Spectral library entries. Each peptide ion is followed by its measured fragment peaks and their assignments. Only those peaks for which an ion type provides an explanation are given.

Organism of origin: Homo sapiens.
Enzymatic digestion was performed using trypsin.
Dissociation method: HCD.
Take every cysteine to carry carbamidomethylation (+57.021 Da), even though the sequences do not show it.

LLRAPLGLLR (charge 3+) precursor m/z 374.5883
143.118 : 55 = int. LG-CO
158.092 : 22 = y1-NH3
171.113 : 21 = int. LG
175.119 : 202 = y1
192.142 : 17 = b3²⁺
199.180 : 68 = a2
227.175 : 16 = b2
227.659 : 78 = b4²⁺
270.192 : 23 = y2-H2O
271.176 : 74 = y2-NH3
276.186 : 395 = b5²⁺
288.203 : 198 = y2
341.230 : 18 = int. LRA
383.276 : 130 = b3
401.287 : 88 = y3
426.318 : 93 = a4
438.283 : 21 = int. LRAP
441.282 : 49 = y4-NH3
448.294 : 213 = y8²⁺
454.313 : 333 = b4
458.308 : 999 = y4
504.837 : 522 = y9²⁺
523.371 : 53 = a5
551.365 : 46 = b5
571.392 : 141 = y5
668.448 : 64 = y6
693.475 : 36 = a7
721.470 : 113 = b7
739.474 : 23 = y7
Conf.: secure

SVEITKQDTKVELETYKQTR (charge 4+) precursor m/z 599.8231
101.072 : 45 = imm. Q
102.055 : 86 = imm. E
136.076 : 124 = imm. Y
159.113 : 999 = a2
175.119 : 124 = y1
187.108 : 247 = b2
189.087 : 62 = int. DT-CO
197.128 : 79 = int. IT-H2O
201.124 : 119 = int. VE-CO
212.139 : 57 = int. TK-H2O
215.139 : 224 = int. IT
217.082 : 88 = int. DT
229.118 : 71 = int. VE
230.150 : 172 = int. TK
243.134 : 70 = int. EI
276.167 : 42 = y2
316.150 : 86 = b3
398.717 : 51 = y6²⁺
404.225 : 92 = y3
473.233 : 38 = int. TKQD
519.783 : 51 = y8²⁺
532.321 : 122 = y4
584.308 : 40 = y9²⁺
633.840 : 88 = y10²⁺
656.683 : 42 = y16³⁺
657.019 : 63 = y16³⁺ M+1
695.384 : 112 = y5
737.392 : 39 = y18³⁺
739.408 : 41 = y12-H2O²⁺
748.407 : 38 = y12²⁺
796.433 : 162 = y6
805.922 : 42 = y13²⁺
861.442 : 73 = y14-NH3²⁺
869.954 : 60 = y14²⁺
925.474 : 151 = y7
1038.559 : 83 = y8
1167.604 : 116 = y9
1266.662 : 54 = y10
Conf.: secure

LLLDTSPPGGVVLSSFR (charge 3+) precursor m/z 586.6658
129.103 : 175 = int. GV-CO
155.081 : 63 = int. PG
157.097 : 71 = int. GV
158.092 : 77 = y1-NH3
173.129 : 128 = int. LS-CO
175.119 : 363 = y1
183.113 : 60 = int. LS-H2O
185.165 : 202 = int. VL-CO
199.181 : 539 = a2
201.123 : 170 = int. LS
212.103 : 80 = int. PGG
213.161 : 102 = int. VL
227.175 : 363 = b2
229.119 : 74 = int. LD
305.162 : 85 = y2-NH3
309.156 : 123 = int. PPGG
311.171 : 72 = int. PGGV
408.224 : 283 = int. PPGGV
409.222 : 221 = y3
496.252 : 996 = y4
507.294 : 90 = int. PPGGVV
558.315 : 126 = y11²⁺
609.336 : 999 = y5
625.353 : 79 = b6-H2O
708.405 : 683 = y6
864.496 : 89 = y8
921.514 : 230 = y9
933.502 : 63 = b10-H2O
951.517 : 161 = b10
1018.569 : 320 = y10
1032.569 : 60 = b11-H2O
1050.594 : 92 = b11
1115.625 : 124 = y11
Conf.: secure

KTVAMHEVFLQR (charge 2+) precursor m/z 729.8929
110.071 : 125 = imm. H
173.128 : 121 = int. TV-CO
175.118 : 227 = y1
183.112 : 31 = int. TV-H2O
201.122 : 120 = int. TV
212.139 : 35 = b2-H2O
254.148 : 43 = int. TVA-H2O
267.107 : 43 = int. HE
269.103 : 42 = int. MH
272.159 : 103 = int. TVA
286.149 : 116 = y2-NH3
303.175 : 133 = y2
311.205 : 38 = b3-H2O
329.218 : 29 = b3
340.141 : 29 = int. AMH
398.145 : 38 = int. MHE
400.254 : 43 = b4
416.258 : 114 = y3
464.749 : 205 = y7²⁺
469.186 : 39 = int. AMHE
497.217 : 31 = int. MHEV
513.282 : 40 = b5-H2O
530.273 : 107 = y8²⁺
531.291 : 94 = b5
546.304 : 28 = y4-NH3
563.327 : 335 = y4
565.786 : 45 = y9²⁺
615.328 : 159 = y10²⁺
634.331 : 29 = b11-NH3²⁺
656.842 : 138 = y11-H2O²⁺
662.394 : 492 = y5
665.847 : 118 = y11²⁺
666.351 : 135 = y11²⁺ M+1
668.346 : 75 = b6
720.891 : 154 = precursor-H2O²⁺
791.435 : 510 = y6
928.495 : 999 = y7
1043.532 : 39 = b9
1059.533 : 510 = y8
1130.570 : 552 = y9
1156.615 : 33 = b10
1229.633 : 259 = y10
1284.680 : 34 = b11
1330.687 : 123 = y11
Conf.: secure